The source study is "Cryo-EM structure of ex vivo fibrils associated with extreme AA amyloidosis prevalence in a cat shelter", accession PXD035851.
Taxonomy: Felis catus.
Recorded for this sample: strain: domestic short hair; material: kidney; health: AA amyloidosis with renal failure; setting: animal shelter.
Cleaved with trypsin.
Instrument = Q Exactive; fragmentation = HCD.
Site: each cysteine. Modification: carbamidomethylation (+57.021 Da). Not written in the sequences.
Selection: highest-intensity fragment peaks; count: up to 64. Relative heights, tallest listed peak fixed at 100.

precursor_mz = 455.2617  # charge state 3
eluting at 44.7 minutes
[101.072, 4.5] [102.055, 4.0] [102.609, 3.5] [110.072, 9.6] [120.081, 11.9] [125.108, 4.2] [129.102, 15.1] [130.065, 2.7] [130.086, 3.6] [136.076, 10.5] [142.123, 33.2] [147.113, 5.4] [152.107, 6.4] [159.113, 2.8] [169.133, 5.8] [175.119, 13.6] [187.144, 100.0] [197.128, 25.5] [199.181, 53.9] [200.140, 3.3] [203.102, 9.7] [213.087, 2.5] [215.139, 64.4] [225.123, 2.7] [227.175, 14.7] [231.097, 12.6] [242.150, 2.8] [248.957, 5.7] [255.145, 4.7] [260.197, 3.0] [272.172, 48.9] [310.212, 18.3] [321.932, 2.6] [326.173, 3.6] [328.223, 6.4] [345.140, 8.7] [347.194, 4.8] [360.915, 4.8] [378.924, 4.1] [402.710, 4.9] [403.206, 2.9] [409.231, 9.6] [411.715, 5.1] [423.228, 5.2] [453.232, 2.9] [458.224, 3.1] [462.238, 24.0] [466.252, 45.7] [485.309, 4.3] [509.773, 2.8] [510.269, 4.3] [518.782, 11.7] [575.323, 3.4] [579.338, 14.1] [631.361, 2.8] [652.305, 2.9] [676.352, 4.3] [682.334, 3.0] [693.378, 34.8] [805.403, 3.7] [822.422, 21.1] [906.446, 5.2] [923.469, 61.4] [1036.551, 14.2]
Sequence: ITLITENLGHPR
Match probability: 0.99
Monoisotopic mass: 1362.7619 Da | Intensity explained: 81% | Cleavages seen: 10 of 11 | Protein: EGF-like domain-containing protein (LRP2, A0ABI8A380) | Residues: 500-511 | Protein's organism: Felis catus | Precursor neutral mass: 1362.763 Da | Order not fixed by the main ion series: I1-T2
Ions assigned: 102.06 [imm(E)]; 110.07 [imm(H)]; 175.12 [y1]; 187.14 [a2]; 197.13 [b2-H2O]; 199.18 [LI-CO internal]; 203.10 [TE-CO internal]; 213.09 [TE-H2O internal]; 215.14 [b2]; 227.18 [LI internal]; 231.10 [TE internal]; 255.15 [y2-NH3]; 272.17 [y2]; 310.21 [b3-H2O]; 328.22 [b3]; 345.14 [TEN internal]; 347.19 [y6++]; 402.71 [y7-H2O++]; 403.21 [y7-NH3++]; 409.23 [y3]; 411.72 [y7++]; 453.23 [y8-H2O++]; 458.22 [ITEN internal]; 462.24 [y8++]; 466.25 [y4]; 509.77 [y9-H2O++]; 510.27 [y9-NH3++]; 518.78 [y9++]; 575.32 [y10++]; 579.34 [y5]; 676.35 [y6-NH3]; 693.38 [y6]; 805.40 [y7-NH3]; 822.42 [y7]; 906.45 [y8-NH3]; 923.47 [y8]; 1036.55 [y9]